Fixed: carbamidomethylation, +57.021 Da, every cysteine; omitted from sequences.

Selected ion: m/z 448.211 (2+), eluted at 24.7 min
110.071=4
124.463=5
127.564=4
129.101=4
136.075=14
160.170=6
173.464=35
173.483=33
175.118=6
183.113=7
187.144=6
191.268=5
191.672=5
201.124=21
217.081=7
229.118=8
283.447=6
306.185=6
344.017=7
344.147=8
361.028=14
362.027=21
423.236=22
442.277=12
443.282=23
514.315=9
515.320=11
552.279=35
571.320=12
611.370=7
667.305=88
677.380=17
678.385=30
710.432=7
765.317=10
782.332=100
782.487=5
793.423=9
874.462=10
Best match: LDDEFTR 0.99
Mods: none; Formula: C38H58N10O15; Monoisotopic mass: 894.4083 Da; Share of listed intensity explained: 45%; Bond coverage: 5 of 6; Protein match: Eukaryotic translation initiation factor 3 subunit C (tif303, B6K8A3); Protein positions: 443-449; Taxon: Schizosaccharomyces japonicus; Precursor neutral mass: 894.407 Da; Order taken from the database: F5-T6
Ion assignments: y(6) = 782.33 | y(5) = 667.31 | y(4) = 552.28 | y(3) = 423.24 | a(2) = 201.12 | b(2) = 229.12 | b(3) = 344.15 | y(1) = 175.12

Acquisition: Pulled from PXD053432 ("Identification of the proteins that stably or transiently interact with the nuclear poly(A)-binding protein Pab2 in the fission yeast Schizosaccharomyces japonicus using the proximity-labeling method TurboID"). Source organism: Schizosaccharomyces japonicus. Recorded for this sample: material: vegetative cells; genotype: parental strain (untagged); treatment: no bait (parental control); extract: streptavidin enrichment of biotinylated proteins. Proteins were subjected to digestion with trypsin. The peptide ions were fragmented by HCD; the mass spectrometer was Orbitrap Fusion.